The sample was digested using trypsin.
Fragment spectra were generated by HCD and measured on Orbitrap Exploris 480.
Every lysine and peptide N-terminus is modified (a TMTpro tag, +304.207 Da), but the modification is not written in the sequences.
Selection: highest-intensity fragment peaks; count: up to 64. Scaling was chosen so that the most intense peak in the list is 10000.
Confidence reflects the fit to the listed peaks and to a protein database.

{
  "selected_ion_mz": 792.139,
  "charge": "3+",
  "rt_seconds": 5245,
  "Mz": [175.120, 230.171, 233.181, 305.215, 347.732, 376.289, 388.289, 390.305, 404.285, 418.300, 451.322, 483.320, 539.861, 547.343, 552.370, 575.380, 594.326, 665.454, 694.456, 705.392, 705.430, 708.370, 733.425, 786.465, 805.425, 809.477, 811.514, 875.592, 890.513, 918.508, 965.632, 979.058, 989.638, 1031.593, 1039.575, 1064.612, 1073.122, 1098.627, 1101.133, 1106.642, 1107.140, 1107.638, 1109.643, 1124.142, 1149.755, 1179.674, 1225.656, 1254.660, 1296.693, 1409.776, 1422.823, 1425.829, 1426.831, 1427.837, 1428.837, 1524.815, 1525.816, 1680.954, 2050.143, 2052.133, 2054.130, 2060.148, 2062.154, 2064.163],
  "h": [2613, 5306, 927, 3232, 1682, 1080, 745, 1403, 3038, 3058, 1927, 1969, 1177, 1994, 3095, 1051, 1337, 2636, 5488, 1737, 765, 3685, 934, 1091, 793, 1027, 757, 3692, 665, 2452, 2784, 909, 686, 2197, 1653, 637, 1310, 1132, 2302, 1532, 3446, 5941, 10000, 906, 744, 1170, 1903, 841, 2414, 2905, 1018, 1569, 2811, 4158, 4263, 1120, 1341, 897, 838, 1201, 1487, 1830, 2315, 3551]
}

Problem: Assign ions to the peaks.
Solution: 175.120 -> y1 +R, 694.456 -> y3 +SK, 347.732 -> y3 2+, 809.477 -> y4 +D, 1039.575 -> y6 +TE, 1225.656 -> y7 +W, 1296.693 -> y8 +A, 1409.776 -> y9 +I, 705.392 -> y9 2+, 1524.815 -> y10 +D, 979.058 -> y11 2+ +K, 418.300 -> b1 +I, 965.632 -> b3 +KD, 483.320 -> b3 2+, 539.861 -> b4 2+ +I, 1149.755 -> b5 +A, 575.380 -> b5 2+, 1680.954 -> b9, 390.305 -> a1, 786.465 -> parent-NH3 3+, 305.215 -> tag ion, 1525.816 -> y10 isotope

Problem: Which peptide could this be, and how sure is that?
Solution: IKDIAWTEDSKR (0.99)

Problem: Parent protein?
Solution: WD repeat-containing protein 1 (Wdr1, O88342), residues 105 to 116.

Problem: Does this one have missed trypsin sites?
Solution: 2, after K2 and K11.